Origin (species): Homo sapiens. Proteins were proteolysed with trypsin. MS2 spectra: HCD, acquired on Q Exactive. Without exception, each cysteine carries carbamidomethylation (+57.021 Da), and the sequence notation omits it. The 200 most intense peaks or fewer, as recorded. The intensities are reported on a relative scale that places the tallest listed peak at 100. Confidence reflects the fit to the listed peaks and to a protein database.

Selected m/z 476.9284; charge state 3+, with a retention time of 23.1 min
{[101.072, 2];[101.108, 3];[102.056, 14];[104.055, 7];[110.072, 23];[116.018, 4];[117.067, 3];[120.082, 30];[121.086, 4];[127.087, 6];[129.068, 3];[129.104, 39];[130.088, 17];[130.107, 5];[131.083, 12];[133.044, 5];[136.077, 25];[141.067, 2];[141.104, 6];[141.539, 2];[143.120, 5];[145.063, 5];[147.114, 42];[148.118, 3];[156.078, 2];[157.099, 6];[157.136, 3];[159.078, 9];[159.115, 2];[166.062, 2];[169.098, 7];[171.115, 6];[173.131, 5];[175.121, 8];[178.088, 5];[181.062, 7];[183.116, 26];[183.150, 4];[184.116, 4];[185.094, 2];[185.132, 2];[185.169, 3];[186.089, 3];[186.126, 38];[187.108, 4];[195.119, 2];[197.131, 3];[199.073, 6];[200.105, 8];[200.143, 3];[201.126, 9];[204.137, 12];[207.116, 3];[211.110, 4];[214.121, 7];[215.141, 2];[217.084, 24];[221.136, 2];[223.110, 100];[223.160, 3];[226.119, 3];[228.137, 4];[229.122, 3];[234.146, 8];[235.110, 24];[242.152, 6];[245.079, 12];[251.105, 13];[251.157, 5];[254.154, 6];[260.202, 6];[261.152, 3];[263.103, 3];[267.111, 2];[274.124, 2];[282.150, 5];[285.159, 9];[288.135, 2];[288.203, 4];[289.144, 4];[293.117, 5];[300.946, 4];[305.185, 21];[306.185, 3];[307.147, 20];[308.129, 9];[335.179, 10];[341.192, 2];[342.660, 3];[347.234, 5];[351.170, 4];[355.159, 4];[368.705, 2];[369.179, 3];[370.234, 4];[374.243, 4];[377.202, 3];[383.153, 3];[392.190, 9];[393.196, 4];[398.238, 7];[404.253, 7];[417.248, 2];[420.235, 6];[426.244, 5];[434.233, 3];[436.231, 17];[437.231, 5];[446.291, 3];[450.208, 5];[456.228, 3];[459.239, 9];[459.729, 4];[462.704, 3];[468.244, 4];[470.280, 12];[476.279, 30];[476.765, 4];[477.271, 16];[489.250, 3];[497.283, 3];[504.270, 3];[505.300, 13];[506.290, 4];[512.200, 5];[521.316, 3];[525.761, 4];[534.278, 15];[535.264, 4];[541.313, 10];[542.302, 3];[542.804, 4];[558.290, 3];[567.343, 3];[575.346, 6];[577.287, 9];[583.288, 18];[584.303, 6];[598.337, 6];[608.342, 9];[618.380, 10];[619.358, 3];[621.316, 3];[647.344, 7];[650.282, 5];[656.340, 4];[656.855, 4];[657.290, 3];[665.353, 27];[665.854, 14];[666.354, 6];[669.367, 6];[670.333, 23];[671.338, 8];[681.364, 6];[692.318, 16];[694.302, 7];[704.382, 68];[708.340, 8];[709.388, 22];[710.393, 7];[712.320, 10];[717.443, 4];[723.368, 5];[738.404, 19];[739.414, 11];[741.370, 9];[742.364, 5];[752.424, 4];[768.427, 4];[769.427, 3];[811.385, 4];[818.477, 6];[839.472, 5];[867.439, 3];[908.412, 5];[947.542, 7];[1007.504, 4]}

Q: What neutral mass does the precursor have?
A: 1427.763 Da, calculated as (m/z − 1.00728) × 3.

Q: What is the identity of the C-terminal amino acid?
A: K (lysine).

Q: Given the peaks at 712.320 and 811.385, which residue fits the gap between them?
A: It works out to 99.065, which fits valine (V) (residue mass 99.068).

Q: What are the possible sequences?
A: VGGMHETVLTVTGK [almost certain, 99%]

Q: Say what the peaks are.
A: 147.114 y1; 129.104 a2; 186.126 a3; 665.353 y13 2+; 110.072 H immonium; 305.185 y3; 130.088 y1-NH3; 665.854 y13 2+ isotope; 102.056 E immonium; 505.300 y5; 204.137 y2; 618.380 y6; 712.320 b7; 608.342 y11 2+; 214.121 b3; 694.302 b7-H2O; 947.542 y9; 104.055 M immonium; 404.253 y4; 157.099 b2; 666.354 y13 2+ 2nd isotope; 130.107 a2 isotope; 656.340 y13-H2O 2+; 542.804 y10 2+; 717.443 y7; 1007.504 b10-H2O; 187.108 y2-NH3; 811.385 b8; 306.185 y3 isotope; 101.108 K immonium; 148.118 y1 isotope; 383.153 internal GGMH

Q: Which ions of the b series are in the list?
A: b2, b3, b7 and b8.

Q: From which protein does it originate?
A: Supervillin (SVIL, O95425), residues 1281 to 1294.

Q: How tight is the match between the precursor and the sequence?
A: The theoretical value, m/z 476.9220, yields a relative error of +13.4 ppm.

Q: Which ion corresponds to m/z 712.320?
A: The ion b7 accounts for m/z 712.320: the first 7 residues (VGGMHET), charge 1+.